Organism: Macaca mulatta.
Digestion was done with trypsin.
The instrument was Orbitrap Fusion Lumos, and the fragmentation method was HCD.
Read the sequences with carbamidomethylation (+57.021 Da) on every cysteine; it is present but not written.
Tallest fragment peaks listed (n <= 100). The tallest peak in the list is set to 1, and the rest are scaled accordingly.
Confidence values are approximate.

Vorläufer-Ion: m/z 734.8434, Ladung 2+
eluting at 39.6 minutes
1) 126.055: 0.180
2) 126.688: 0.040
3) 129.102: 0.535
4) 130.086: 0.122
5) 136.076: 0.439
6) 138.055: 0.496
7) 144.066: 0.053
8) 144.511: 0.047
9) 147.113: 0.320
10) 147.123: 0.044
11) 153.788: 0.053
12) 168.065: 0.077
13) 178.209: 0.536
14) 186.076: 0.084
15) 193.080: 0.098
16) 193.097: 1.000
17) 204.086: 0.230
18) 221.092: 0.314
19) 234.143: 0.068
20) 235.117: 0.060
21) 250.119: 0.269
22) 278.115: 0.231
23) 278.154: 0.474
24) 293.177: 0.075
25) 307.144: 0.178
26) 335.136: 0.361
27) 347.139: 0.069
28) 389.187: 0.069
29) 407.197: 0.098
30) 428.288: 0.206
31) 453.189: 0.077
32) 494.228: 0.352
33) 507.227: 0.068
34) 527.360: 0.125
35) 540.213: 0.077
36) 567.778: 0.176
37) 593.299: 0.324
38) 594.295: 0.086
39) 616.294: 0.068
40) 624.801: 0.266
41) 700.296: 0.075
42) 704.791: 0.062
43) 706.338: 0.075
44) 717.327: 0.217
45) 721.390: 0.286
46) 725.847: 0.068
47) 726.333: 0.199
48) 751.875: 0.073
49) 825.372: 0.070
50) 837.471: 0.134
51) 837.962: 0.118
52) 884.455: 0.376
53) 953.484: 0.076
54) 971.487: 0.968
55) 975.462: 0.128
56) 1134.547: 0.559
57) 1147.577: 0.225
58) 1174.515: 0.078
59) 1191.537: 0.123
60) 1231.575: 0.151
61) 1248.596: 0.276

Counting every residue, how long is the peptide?
It contains 12 residues.

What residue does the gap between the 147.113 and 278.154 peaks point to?
The spacing of 131.041 matches methionine (M), whose residue mass is 131.040.

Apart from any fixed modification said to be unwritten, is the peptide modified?
Negative.

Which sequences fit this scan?
GYNYSYKVSEMK (0.99)

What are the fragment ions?
147.113 y1 +K
278.154 y2 +M
407.197 y3 +E
494.228 y4 +S
593.299 y5 +V
721.390 y6 +K
884.455 y7 +Y
971.487 y8 +S
1134.547 y9 +Y
567.778 y9++
1248.596 y10 +N
624.801 y10++
706.338 y11++ +Y
221.092 b2 +GY
335.136 b3 +N
975.462 b8
1191.537 b10 +SE
129.102 y1-H2O
130.086 y1-NH3
389.187 y3-H2O
953.484 y8-H2O
1231.575 y10-NH3
616.294 y10-NH3++
1174.515 b10-NH3
193.097 a2
307.144 a3
726.333 p-NH3++
250.119 internal-YN-CO
278.115 internal-YN
136.076 imm. Y

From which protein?
Ficolin 2 (LOC100427524, F7BQY4), residues 350 to 361; the same sequence is also encoded elsewhere (other genes: 2).

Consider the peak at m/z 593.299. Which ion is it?
Peak m/z 593.299 -> y5: the last 5 residues (VSEMK), charge 1+.